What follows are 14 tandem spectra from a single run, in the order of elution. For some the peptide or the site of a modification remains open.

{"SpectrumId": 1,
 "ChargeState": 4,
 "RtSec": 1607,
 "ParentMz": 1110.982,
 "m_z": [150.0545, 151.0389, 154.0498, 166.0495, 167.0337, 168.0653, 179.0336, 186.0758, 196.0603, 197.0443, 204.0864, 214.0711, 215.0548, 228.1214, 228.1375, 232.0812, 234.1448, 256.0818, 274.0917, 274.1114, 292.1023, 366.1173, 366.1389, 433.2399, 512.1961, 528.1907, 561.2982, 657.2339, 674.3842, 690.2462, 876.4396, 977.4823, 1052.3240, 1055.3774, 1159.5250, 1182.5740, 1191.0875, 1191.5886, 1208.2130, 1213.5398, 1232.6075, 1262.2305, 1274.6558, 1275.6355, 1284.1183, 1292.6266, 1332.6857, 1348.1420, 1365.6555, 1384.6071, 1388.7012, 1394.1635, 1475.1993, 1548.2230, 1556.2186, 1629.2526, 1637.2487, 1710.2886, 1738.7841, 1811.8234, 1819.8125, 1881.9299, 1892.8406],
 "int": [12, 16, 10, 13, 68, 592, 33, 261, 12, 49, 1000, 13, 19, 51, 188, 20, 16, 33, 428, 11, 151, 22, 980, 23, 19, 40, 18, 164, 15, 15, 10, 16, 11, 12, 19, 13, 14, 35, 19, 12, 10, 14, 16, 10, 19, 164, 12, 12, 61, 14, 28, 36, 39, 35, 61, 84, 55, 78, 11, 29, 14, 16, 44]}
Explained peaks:
  234.14 y(2) +SK
  433.24 y(4) +AQ
  561.30 y(5) +Q
  674.38 y(6) +L
  876.44 y(8) +SD
  977.48 y(9) +T
  1274.66 y(12) +PSL
  1388.70 y(14) +GG
  1881.93 y(18)
  168.07 ox HexNAc-2H2O
  186.08 ox HexNAc-H2O
  204.09 ox HexNAc
  274.09 ox NeuAc-H2O
  292.10 ox NeuAc
  366.14 ox HexHexNAc
  512.20 ox HexHexNAcFuc
  528.19 ox Hex2HexNAc
  657.23 ox HexHexNAcNeuAc
  1191.09 Y0 2+
  1292.63 Y1 2+
  1365.66 Y1+Fuc 2+
  1394.16 Y2 2+
  1475.20 Y3 2+
  1556.22 Y4 2+
  1637.25 Y5 2+
  1191.59 Y0 2+ 13C
Best candidate: NN(HexNAc4Hex5Fuc1NeuAc1)ATVHEQVGGPSLTSDLQAQSK (prob. 0.90)
Calculated mass: 4439.8968 Da | Matched intensity: 80% | Bonds covered: 9 of 22

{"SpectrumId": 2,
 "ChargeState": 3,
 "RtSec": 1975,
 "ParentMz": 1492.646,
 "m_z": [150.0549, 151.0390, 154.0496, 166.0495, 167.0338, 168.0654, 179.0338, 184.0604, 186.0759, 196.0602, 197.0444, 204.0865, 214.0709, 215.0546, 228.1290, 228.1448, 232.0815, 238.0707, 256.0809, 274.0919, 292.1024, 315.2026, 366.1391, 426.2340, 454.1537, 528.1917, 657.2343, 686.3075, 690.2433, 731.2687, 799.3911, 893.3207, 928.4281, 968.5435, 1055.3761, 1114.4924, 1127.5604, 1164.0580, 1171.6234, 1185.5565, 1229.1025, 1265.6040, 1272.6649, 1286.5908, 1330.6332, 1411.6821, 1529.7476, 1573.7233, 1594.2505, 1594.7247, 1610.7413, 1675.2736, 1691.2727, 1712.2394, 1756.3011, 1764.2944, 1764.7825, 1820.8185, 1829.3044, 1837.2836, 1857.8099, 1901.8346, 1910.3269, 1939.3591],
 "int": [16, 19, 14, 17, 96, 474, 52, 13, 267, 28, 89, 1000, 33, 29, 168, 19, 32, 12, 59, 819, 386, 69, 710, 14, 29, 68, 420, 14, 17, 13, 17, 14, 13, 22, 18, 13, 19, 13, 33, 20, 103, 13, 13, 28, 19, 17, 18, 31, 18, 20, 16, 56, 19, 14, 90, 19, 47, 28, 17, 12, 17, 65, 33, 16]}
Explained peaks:
  315.20 y(3) +PAK
  968.54 y(9)
  686.31 b(7)
  799.39 b(8) +I
  928.43 b(9) +E
  1114.49 b(11) +GE
  1185.56 b(12) +A
  1286.59 b(13) +T
  426.23 y(4)-H2O
  168.07 ox HexNAc-2H2O
  186.08 ox HexNAc-H2O
  204.09 ox HexNAc
  274.09 ox NeuAc-H2O
  292.10 ox NeuAc
  366.14 ox HexHexNAc
  528.19 ox Hex2HexNAc
  657.23 ox HexHexNAcNeuAc
  1127.56 Y0 2+
  1229.10 Y1 2+
  1330.63 Y2 2+
  1411.68 Y3 2+
  1573.72 Y5 2+
Best candidate: ADGTVNQIEGEATPVNLTEPAK with an N-glycan of about 2222 Da, composition not settled (prob. 0.90)

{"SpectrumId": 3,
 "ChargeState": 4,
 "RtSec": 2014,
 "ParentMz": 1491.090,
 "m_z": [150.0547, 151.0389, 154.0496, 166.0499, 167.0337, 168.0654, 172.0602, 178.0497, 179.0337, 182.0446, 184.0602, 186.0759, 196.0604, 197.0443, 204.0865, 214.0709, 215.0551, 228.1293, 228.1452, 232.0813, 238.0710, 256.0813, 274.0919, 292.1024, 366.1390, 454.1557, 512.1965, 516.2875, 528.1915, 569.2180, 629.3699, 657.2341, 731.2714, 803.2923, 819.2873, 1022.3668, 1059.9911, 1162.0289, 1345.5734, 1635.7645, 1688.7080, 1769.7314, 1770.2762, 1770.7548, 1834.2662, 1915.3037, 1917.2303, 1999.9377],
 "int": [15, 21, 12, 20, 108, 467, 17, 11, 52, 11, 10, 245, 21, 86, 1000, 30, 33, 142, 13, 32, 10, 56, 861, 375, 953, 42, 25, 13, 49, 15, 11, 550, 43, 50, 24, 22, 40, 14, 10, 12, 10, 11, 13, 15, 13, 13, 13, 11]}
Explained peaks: none made
Best candidate: no peptide assigned

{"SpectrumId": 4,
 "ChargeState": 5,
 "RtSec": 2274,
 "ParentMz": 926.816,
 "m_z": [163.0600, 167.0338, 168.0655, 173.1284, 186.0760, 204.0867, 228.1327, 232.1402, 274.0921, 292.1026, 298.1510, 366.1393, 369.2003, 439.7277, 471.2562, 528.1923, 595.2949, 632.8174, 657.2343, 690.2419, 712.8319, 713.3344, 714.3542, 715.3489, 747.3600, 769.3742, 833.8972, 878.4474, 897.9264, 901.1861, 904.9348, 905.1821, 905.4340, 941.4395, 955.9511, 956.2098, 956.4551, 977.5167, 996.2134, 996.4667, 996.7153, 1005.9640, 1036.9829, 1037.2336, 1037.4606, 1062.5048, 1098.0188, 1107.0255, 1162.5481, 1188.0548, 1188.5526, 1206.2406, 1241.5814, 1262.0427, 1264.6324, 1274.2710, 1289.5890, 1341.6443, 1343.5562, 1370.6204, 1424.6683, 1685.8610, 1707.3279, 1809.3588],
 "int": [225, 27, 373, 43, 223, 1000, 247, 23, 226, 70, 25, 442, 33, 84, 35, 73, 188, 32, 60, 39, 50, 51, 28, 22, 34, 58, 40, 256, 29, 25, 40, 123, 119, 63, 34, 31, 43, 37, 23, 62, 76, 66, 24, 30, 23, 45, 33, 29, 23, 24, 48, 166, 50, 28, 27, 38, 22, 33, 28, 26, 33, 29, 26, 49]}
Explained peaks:
  232.14 y(2) +GR
  369.20 y(3) +H
  595.29 y(5) +PE
  298.15 y(5) 2+
  878.45 y(8) +PSV
  439.73 y(8) 2+
  977.52 y(9) +V
  1264.63 y(12) +GTE
  632.82 y(12) 2+
  1424.67 y(13) +C(cam)
  712.83 y(13) 2+
  769.37 y(14) 2+ +L
  833.90 y(15) 2+ +E
  897.93 y(16) 2+ +Q
  941.44 y(17) 2+ +S
  1005.96 y(18) 2+ +E
  1062.50 y(19) 2+ +L
  1098.02 y(20) 2+ +A
  1162.55 y(21) 2+ +E
  1241.58 y(23) 2+ +SA
  1341.64 y(25) 2+ +TV
  471.26 b(5)
  714.35 b(7)-H2O
  173.13 a(2)
  168.07 ox HexNAc-2H2O
  186.08 ox HexNAc-H2O
  204.09 ox HexNAc
  366.14 ox HexHexNAc
  528.19 ox Hex2HexNAc
  904.93 Y1 4+
  996.21 Y3 4+
  1206.24 Y1 3+
  1707.33 Y0 2+
  713.33 y(13) 2+ 13C
  905.18 Y1 4+ 13C
  905.43 Y1 4+ 13C2
  996.47 Y3 4+ 13C
  996.72 Y3 4+ 13C2
Best candidate: SLGNVNFTVSAEALESQELC(cam)GTEVPSVPEHGR with an N-glycan of about 1216 Da, composition not settled (prob. 0.90)

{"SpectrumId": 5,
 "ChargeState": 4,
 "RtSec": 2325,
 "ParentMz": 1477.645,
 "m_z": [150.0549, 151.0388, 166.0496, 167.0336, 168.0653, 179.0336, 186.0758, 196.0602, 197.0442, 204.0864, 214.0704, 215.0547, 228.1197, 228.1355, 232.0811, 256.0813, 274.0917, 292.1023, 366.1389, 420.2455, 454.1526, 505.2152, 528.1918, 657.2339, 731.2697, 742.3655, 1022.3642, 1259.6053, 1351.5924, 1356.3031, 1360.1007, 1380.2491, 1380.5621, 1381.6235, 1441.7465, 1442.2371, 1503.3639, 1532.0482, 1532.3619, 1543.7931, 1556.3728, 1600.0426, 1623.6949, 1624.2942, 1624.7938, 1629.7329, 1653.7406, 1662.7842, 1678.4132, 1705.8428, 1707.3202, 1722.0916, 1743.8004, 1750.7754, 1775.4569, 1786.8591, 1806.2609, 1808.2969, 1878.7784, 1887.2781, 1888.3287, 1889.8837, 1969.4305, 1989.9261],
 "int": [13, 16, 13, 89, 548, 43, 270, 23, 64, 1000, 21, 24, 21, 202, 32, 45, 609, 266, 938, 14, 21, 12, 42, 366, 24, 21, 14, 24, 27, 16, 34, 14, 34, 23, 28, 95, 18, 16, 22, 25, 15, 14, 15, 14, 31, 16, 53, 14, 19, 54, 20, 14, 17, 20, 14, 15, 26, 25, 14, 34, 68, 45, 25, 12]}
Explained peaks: none made
Best candidate: unidentified

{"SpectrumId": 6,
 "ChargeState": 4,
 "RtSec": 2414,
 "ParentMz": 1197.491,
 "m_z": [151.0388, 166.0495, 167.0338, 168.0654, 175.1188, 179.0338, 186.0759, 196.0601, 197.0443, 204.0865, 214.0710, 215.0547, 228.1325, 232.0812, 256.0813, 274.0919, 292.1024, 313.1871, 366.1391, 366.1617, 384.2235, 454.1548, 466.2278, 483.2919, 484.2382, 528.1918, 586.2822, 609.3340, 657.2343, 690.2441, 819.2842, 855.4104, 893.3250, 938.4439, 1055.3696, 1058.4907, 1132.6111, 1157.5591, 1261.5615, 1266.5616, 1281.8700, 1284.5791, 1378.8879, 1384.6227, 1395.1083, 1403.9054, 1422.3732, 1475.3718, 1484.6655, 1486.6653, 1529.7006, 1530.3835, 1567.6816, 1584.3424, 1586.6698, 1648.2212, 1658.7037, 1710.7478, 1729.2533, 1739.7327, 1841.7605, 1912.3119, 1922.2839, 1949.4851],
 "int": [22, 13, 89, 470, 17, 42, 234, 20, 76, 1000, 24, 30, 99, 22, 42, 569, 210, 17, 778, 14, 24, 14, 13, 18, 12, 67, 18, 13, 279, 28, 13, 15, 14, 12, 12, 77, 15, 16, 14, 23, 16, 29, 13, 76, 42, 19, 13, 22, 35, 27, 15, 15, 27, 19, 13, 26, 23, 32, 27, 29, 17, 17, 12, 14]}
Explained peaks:
  175.12 y(1) +R
  855.41 y(7)
  313.19 b(3) +ALQ
  384.22 b(4) +A
  483.29 b(5) +V
  1284.58 b(11)
  1710.75 b(15)
  1266.56 b(11)-H2O
  168.07 ox HexNAc-2H2O
  186.08 ox HexNAc-H2O
  204.09 ox HexNAc
  274.09 ox NeuAc-H2O
  292.10 ox NeuAc
  366.14 ox HexHexNAc
  528.19 ox Hex2HexNAc
  657.23 ox HexHexNAcNeuAc
  1384.62 Y1 2+
  1648.22 Y4 2+
Best candidate: ALQAVYSM(ox)MSWPDDVPPEGWNR carrying about 2222 Da of N-glycan of unsettled composition (prob. 0.90)

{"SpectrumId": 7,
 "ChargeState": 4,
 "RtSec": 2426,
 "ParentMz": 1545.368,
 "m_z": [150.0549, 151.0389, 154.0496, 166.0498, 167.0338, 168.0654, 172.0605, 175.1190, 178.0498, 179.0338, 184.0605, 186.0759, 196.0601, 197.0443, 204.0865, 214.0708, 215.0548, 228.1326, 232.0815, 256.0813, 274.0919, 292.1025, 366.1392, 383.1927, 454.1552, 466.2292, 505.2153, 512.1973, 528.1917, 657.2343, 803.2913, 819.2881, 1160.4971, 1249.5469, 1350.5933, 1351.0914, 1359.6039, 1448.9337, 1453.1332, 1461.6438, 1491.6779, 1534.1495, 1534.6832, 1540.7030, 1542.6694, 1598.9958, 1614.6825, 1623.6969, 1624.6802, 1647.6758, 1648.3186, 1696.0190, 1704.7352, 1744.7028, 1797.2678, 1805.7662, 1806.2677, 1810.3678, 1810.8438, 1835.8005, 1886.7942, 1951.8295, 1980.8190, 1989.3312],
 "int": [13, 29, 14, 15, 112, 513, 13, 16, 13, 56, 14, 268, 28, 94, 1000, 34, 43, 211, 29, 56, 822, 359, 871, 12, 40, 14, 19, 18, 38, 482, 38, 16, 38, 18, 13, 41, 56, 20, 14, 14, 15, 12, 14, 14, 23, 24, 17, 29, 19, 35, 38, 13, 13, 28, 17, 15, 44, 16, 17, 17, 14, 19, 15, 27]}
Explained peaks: none made
Best candidate: none found

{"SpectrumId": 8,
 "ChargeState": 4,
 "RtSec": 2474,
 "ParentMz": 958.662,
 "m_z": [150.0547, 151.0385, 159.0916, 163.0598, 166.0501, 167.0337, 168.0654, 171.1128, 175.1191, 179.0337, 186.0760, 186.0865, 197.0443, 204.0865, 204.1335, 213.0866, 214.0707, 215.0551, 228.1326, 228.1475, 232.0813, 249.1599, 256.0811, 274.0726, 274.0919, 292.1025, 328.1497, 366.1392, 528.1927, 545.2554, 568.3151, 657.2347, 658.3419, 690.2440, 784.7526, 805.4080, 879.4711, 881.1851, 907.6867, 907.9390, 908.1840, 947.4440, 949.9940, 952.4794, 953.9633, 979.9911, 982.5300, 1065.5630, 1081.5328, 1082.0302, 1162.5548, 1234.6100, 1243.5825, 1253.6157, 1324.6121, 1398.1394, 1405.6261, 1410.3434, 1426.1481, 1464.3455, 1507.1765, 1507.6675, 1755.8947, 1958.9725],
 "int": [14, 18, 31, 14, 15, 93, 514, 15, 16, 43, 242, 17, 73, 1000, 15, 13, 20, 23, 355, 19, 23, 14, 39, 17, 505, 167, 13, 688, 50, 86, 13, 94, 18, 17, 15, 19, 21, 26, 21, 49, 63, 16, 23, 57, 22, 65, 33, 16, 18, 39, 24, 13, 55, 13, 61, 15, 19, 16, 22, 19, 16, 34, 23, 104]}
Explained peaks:
  204.13 y(2) +GK
  545.26 y(5) +PDE
  658.34 y(6) +L
  805.41 y(7) +F
  952.48 y(8) +F
  1065.56 y(9) +I
  1081.53 b(10)-NH3
  249.16 a(2)
  168.07 ox HexNAc-2H2O
  186.08 ox HexNAc-H2O
  204.09 ox HexNAc
  274.09 ox NeuAc-H2O
  292.10 ox NeuAc
  366.14 ox HexHexNAc
  528.19 ox Hex2HexNAc
  657.23 ox HexHexNAcNeuAc
  979.99 Y1 2+
  1162.55 Y3 2+
  1243.58 Y4 2+
  1324.61 Y5 2+
  1755.89 Y0
  1958.97 Y1
  171.11 internal LG
  186.09 internal NA
  213.09 internal PD
Best candidate: YLGN(HexNAc4Hex6NeuAc1)ATAIFFLPDEGK (prob. 0.90)
Calculated mass: 3830.6178 Da | Matched intensity: 74% | Bonds covered: 6 of 15

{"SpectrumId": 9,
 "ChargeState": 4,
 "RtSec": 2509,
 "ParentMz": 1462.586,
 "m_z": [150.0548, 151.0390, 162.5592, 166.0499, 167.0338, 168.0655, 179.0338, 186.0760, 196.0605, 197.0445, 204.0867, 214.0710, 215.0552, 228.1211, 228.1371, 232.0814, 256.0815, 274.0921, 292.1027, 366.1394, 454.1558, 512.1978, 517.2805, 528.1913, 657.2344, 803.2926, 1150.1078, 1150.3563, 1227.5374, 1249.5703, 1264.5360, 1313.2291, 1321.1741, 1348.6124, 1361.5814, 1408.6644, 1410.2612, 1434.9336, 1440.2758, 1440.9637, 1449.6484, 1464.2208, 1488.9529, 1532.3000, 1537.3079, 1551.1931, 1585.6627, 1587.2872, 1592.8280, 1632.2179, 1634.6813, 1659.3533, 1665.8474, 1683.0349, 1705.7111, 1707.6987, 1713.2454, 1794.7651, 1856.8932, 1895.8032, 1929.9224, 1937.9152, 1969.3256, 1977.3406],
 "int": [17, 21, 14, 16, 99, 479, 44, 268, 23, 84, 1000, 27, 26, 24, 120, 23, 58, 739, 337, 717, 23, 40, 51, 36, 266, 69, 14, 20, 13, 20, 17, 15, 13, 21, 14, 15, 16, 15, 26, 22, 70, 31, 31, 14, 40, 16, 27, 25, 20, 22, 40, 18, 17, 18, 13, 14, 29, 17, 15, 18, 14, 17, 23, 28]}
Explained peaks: none made
Best candidate: unknown

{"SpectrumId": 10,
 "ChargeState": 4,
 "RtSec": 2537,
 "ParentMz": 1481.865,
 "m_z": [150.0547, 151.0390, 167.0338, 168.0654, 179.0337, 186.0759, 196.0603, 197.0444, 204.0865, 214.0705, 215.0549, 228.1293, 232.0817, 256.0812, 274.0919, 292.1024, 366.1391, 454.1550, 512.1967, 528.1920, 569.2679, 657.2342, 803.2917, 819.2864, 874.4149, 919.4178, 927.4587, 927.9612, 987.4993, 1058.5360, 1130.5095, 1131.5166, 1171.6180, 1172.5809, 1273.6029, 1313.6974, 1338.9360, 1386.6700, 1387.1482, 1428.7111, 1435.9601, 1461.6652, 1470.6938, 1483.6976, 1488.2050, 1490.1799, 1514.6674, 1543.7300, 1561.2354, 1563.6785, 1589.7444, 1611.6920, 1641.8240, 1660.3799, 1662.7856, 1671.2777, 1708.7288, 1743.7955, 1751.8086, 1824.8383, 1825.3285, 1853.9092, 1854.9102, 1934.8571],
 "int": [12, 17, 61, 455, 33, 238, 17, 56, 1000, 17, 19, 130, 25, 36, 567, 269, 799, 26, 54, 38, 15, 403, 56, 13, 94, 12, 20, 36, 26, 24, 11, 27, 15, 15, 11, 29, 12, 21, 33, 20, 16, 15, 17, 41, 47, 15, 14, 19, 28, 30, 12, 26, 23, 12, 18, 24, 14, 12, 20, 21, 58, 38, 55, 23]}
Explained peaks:
  569.27 y(5)
  874.41 y(8) +PAH
  987.50 y(9) +L
  1058.54 y(10) +A
  1171.62 y(11) +L
  1313.70 y(13) +AA
  1428.71 y(14) +D
  1641.82 y(16) +NV
  1853.91 y(18) +PD
  927.46 y(18) 2+
  919.42 b(9)
  168.07 ox HexNAc-2H2O
  186.08 ox HexNAc-H2O
  204.09 ox HexNAc
  274.09 ox NeuAc-H2O
  292.10 ox NeuAc
  366.14 ox HexHexNAc
  528.19 ox Hex2HexNAc
  657.23 ox HexHexNAcNeuAc
  1386.67 Y0 2+
  1488.21 Y1 2+
  1589.74 Y2 2+
  1751.81 Y4 2+
  927.96 y(18) 2+ 13C
  1854.91 y(18) 13C
Best candidate: NISDGFDGIPDNVDAALALPAHSYSGR with an N-glycan of about 3152 Da, composition not settled (prob. 0.90)

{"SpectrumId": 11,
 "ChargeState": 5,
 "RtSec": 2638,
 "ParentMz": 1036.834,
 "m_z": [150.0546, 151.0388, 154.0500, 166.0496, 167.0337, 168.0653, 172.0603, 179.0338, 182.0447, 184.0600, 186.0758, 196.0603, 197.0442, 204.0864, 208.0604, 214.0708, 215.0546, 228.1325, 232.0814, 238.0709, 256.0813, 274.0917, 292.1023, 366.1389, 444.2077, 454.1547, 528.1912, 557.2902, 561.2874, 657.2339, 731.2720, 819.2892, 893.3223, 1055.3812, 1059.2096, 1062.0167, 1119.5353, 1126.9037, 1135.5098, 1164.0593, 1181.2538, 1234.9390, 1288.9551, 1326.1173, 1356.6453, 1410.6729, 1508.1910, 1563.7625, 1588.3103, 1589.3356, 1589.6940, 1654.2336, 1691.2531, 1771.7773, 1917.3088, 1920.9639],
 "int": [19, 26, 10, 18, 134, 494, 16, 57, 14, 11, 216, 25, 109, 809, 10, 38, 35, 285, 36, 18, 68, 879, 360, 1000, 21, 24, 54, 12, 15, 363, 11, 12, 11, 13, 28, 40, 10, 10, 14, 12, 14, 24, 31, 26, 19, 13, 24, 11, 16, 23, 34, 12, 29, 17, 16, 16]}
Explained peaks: none made
Best candidate: unknown

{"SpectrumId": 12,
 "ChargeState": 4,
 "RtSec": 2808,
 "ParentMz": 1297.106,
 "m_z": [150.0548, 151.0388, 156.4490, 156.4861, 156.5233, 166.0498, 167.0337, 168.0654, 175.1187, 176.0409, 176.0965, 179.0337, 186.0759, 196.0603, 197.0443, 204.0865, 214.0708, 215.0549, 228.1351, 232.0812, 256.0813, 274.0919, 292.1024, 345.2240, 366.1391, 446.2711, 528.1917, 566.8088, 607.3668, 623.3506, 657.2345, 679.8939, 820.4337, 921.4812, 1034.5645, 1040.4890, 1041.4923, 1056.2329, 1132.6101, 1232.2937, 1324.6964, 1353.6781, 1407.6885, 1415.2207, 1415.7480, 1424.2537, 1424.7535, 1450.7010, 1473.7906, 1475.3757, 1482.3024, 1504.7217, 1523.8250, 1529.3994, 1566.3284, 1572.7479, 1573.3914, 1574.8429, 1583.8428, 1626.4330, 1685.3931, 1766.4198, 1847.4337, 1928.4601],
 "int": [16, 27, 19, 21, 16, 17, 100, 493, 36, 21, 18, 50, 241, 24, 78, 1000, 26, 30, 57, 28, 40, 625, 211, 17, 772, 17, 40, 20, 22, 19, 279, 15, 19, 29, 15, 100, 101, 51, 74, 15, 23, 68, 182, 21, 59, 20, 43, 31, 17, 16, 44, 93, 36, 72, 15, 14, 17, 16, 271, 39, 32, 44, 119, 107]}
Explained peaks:
  175.12 y(1) +R
  345.22 y(3) +GL
  446.27 y(4) +T
  820.43 y(7) +C(cam)TL
  921.48 y(8) +T
  1034.56 y(9) +L
  607.37 b(5)
  1132.61 b(10)
  566.81 b(10) 2+
  623.35 b(11) 2+ +L
  679.89 b(12) 2+ +L
  168.07 ox HexNAc-2H2O
  186.08 ox HexNAc-H2O
  204.09 ox HexNAc
  274.09 ox NeuAc-H2O
  292.10 ox NeuAc
  366.14 ox HexHexNAc
  528.19 ox Hex2HexNAc
  657.23 ox HexHexNAcNeuAc
  1056.23 Y1 3+
  1482.30 Y0 2+
  1583.84 Y1 2+
  1685.39 Y2 2+
  1766.42 Y3 2+
  1847.43 Y4 2+
  1928.46 Y5 2+
  228.14 internal NL
Best candidate: LSLHRPALEDLLLGSEANLTC(cam)TLTGLR, glycosylated (about 2222 Da of glycan, composition uncertain) (prob. 0.90)

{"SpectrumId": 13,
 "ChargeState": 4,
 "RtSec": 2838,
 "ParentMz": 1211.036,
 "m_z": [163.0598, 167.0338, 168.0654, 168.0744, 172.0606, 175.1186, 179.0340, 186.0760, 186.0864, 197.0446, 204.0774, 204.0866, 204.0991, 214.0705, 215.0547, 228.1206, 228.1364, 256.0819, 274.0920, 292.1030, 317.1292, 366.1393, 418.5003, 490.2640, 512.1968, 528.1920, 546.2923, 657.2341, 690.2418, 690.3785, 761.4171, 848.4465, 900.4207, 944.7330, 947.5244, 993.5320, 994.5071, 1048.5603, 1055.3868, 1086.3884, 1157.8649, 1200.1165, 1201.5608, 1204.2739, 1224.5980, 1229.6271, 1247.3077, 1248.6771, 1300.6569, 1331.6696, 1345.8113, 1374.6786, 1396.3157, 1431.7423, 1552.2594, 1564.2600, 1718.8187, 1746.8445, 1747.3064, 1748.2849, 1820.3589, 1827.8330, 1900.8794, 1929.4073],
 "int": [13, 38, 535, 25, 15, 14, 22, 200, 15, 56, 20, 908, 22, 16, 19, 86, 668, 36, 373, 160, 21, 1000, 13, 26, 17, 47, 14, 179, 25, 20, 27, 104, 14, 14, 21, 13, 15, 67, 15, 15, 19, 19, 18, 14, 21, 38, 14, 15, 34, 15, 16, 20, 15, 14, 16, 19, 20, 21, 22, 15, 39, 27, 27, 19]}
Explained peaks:
  175.12 y(1) +R
  490.26 y(4) +ESV
  690.38 y(6) +SL
  761.42 y(7) +A
  848.45 y(8) +S
  947.52 y(9) +V
  1048.56 y(10) +T
  1248.68 y(12) +TV
  317.13 b(3) +GC(cam)V
  1331.67 b(12)-H2O
  168.07 ox HexNAc-2H2O
  186.08 ox HexNAc-H2O
  204.09 ox HexNAc
  366.14 ox HexHexNAc
  512.20 ox HexHexNAcFuc
  528.19 ox Hex2HexNAc
  1300.66 Y1 2+
  1564.26 Y4 2+
  228.14 internal LN
Best candidate: GC(cam)VLLSYLNETVTVSASLESVR, glycosylated (about 2442 Da of glycan, composition uncertain), taking the precursor as the M+2 isotope peak (prob. 0.90)

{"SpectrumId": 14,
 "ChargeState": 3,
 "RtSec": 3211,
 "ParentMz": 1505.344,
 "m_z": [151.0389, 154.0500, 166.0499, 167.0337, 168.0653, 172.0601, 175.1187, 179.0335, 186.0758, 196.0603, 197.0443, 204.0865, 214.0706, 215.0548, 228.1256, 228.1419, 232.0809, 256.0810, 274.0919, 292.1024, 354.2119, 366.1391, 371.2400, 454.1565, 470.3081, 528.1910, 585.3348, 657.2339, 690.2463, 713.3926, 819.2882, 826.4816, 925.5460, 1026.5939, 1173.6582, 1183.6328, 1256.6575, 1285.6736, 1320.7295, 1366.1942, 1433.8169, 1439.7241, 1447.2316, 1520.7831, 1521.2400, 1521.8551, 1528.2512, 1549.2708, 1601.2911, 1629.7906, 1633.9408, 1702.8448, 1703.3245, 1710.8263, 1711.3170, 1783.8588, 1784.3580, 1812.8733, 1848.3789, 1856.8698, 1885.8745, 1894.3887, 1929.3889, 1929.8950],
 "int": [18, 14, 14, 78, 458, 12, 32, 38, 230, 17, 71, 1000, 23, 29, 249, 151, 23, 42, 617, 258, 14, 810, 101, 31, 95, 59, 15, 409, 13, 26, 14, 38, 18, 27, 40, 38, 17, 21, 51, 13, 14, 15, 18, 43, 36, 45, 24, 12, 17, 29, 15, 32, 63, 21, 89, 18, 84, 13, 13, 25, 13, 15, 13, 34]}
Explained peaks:
  175.12 y(1) +R
  371.24 y(3) +PV
  470.31 y(4) +V
  585.33 y(5) +D
  713.39 y(6) +Q
  826.48 y(7) +L
  925.55 y(8) +V
  1026.59 y(9) +T
  1173.66 y(10) +F
  1320.73 y(11) +F
  1433.82 y(12) +L
  1633.94 y(14) +LS
  354.21 y(3)-NH3
  168.07 ox HexNAc-2H2O
  186.08 ox HexNAc-H2O
  204.09 ox HexNAc
  274.09 ox NeuAc-H2O
  292.10 ox NeuAc
  366.14 ox HexHexNAc
  528.19 ox Hex2HexNAc
  657.23 ox HexHexNAcNeuAc
  1183.63 Y1 2+
  1256.66 Y1+Fuc 2+
  1366.19 Y3 2+
  1447.23 Y4 2+
  1528.25 Y5 2+
Best candidate: VSN(HexNAc4Hex5Fuc1NeuAc2)QTLSLFFTVLQDVPVR (prob. 0.90)
Calculated mass: 4513.0039 Da | Matched intensity: 75% | Bonds covered: 12 of 18

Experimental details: Experimental condition: material: serum. Protein digestion was performed with trypsin. Ion dissociation was performed by HCD.